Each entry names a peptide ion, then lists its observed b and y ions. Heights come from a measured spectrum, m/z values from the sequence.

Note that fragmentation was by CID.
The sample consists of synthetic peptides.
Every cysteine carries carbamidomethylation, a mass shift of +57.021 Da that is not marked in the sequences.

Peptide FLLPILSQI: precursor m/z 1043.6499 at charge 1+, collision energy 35
347.19 2 y3
374.24 3 b3
460.28 4 y4
471.30 9 b4
584.38 28 b5
670.41 100 y6
697.46 45 b6
783.50 30 y7
784.50 18 b7
912.56 63 b8

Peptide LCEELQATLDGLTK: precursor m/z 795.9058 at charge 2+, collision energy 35
248.16 7 y2
274.12 16 b2
361.24 3 y3
403.16 10 b3
418.27 23 y4
532.21 28 b4
533.29 42 y5
645.29 29 b5
646.38 44 y6
659.35 1 y12++
739.36 14 y13++
747.42 73 y7
773.35 52 b6
818.46 100 y8
844.39 26 b7
945.43 13 b8
946.52 93 y9
1058.52 14 b9
1059.60 51 y10
1173.55 14 b10
1188.65 27 y11
1230.57 4 b11
1317.69 55 y12
1343.65 10 b12
1444.70 6 b13

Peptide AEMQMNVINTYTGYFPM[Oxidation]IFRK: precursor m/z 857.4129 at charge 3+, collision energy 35
332.13 3 b3
404.23 3 y6++
460.19 4 b4
477.77 4 y7++
563.37 2 y4
587.81 3 y9++
591.23 8 b5
638.33 4 y10++
705.27 3 b6
710.40 2 y5
719.86 7 y11++
770.39 8 y12++
804.34 14 b7
807.45 4 y6
827.41 41 y13++
883.95 92 y14++
917.42 4 b8
933.48 24 y15++
954.52 2 y7
990.51 84 y16++
1031.46 2 b9
1056.03 100 y17++
1120.06 46 y18++
1185.58 44 y19++

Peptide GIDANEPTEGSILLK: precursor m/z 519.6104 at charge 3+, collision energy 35
171.11 17 b2
286.14 8 b3
357.18 7 b4
373.28 3 y3
380.23 3 y7++
430.76 5 y8++
471.22 12 b5
479.28 19 y9++
486.36 3 y4
543.81 22 y10++
600.26 14 b6
630.42 19 y6
636.35 12 y12++
693.86 100 y13++
697.32 3 b7
759.46 10 y7
798.36 3 b8
957.56 3 y9

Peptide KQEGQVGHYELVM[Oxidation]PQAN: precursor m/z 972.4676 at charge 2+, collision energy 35
386.20 2 b3
429.21 46 y4
571.28 3 b5
576.24 21 y5
635.31 2 b11++
670.35 11 b6
675.31 3 y6
684.85 3 b12++
687.33 2 y12++
727.37 7 b7
758.37 12 b13++
779.87 2 y14++
788.40 8 y7
806.89 7 b14++
844.39 2 y15++
864.43 14 b8
870.92 32 b15++
906.44 100 b16++
908.42 20 y16++
917.44 5 y8
1027.50 11 b9
1080.50 6 y9
1156.54 21 b10
1217.56 3 y10
1269.62 19 b11
1274.58 12 y11
1368.69 74 b12
1373.65 5 y12
1515.73 87 b13
1558.73 2 y14
1687.77 2 y15

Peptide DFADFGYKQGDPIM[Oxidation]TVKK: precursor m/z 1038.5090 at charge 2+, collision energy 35
475.32 2 y4
566.81 1 y10++
596.24 3 b5
622.36 3 y5
653.26 3 b6
712.38 2 y12++
727.83 1 b13++
740.90 6 y13++
801.35 2 b14++
814.43 45 y14++
816.32 14 b7
832.50 86 y7
851.87 2 b15++
871.94 2 y15++
901.41 2 b16++
907.46 6 y16++
944.41 3 b8
947.52 3 y8
965.46 4 b17++
981.00 19 y17++
1004.54 12 y9
1072.47 8 b9
1129.49 6 b10
1132.60 5 y10
1244.52 100 b11
1260.70 9 y11
1423.76 2 y12
1454.66 6 b13
1480.78 5 y13
1601.69 1 b14
1702.74 1 b15
1801.81 3 b16
1929.91 2 b17

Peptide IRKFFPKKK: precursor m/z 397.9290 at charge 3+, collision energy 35
135.60 1 b2++
147.11 19 y1
250.68 12 y4++
270.19 11 b2
273.18 12 b4++
275.21 8 y2
324.22 15 y5++
346.72 47 b5++
398.29 7 b3
403.30 3 y3
459.29 58 b7++
461.80 5 y7++
500.36 45 y4
523.34 100 b8++
545.36 8 b4
647.42 4 y5
692.42 23 b5
789.48 4 b6
794.49 1 y6
917.57 7 b7

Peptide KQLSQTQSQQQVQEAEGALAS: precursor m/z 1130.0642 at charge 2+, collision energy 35
370.24 3 b3
457.28 3 b4
547.27 3 y6
585.34 5 b5
618.31 5 y7
686.38 7 b6
747.35 6 y8
756.89 2 b13++
814.44 21 b7
821.41 5 b14++
856.93 12 b15++
875.41 17 y9
901.47 12 b8
921.45 17 b16++
949.96 8 b17++
974.48 7 y10
985.48 41 b18++
1029.53 24 b9
1042.02 82 b19++
1077.54 100 b20++
1102.54 10 y11
1157.59 20 b10
1230.60 8 y12
1285.65 22 b11
1358.65 3 y13
1384.72 51 b12
1445.69 10 y14
1512.78 25 b13
1573.75 4 y15
1641.82 18 b14
1674.79 3 y16
1712.86 18 b15
1802.85 2 y17
1841.90 14 b16
1889.88 5 y18

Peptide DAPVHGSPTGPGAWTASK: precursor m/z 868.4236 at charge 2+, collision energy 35
305.18 2 y3
383.19 2 b4
406.23 6 y4
460.22 1 b10++
520.25 12 b5
577.27 7 b6
592.31 8 y5
663.35 2 y6
664.30 19 b7
665.81 3 b14++
677.33 41 y14++
716.34 1 b15++
720.37 2 y7
726.87 1 y15++
751.85 1 b16++
761.36 1 b8
775.39 76 y16++
795.37 2 b17++
810.91 100 y17++
817.42 9 y8
874.44 5 y9
919.43 4 b10
975.49 2 y10
1072.54 50 y11
1073.50 14 b12
1144.54 10 b13
1159.57 18 y12
1216.60 56 y13
1330.62 8 b14
1353.65 14 y14
1431.67 3 b15
1452.72 2 y15
1502.70 4 b16
1589.73 2 b17

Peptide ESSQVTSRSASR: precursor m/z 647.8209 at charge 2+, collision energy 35
262.15 1 y2
333.19 2 y3
420.22 6 y4
432.17 4 b4
438.21 2 b8++
496.27 3 y9++
531.24 3 b5
539.78 4 y10++
560.77 2 b11++
576.32 1 y5
583.30 100 y11++
632.29 3 b6
719.32 3 b7
764.40 2 y7
863.47 3 y8
875.42 2 b8
1033.49 2 b10
1120.52 9 b11

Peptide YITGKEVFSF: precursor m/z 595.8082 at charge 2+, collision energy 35
253.12 21 y2
277.15 40 b2
378.20 7 b3
396.22 3 b7++
400.19 15 y3
407.21 3 y7++
435.22 3 b4
457.73 6 y8++
469.75 3 b8++
499.26 19 y4
513.27 46 b9++
514.28 6 y9++
563.32 13 b5
692.36 3 b6
756.39 3 y6
791.43 22 b7
813.41 13 y7
914.46 100 y8
938.50 29 b8
1025.53 24 b9
1027.55 1 y9

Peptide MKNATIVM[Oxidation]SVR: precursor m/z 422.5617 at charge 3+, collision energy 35
130.57 1 b2++
175.12 5 y1
181.11 2 y3++
187.60 2 b3++
254.63 11 y4++
260.14 5 b2
274.19 12 y2
304.17 83 y5++
330.18 26 b6++
361.22 63 y3
374.19 2 b3
379.72 29 b7++
411.23 21 y7++
445.22 9 b4
446.75 2 y8++
453.23 15 b8++
496.75 3 b9++
503.77 7 y9++
508.25 100 y4
546.27 16 b5
567.82 23 y10++
607.32 47 y5
659.35 43 b6
720.41 8 y6
758.42 6 b7

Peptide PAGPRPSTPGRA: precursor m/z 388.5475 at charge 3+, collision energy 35
169.10 8 b2
200.62 3 y4++
226.12 2 b3
240.14 3 b5++
382.71 3 b8++
400.23 7 y4
469.76 7 y9++
498.27 100 y10++
533.79 78 y11++
685.36 2 y7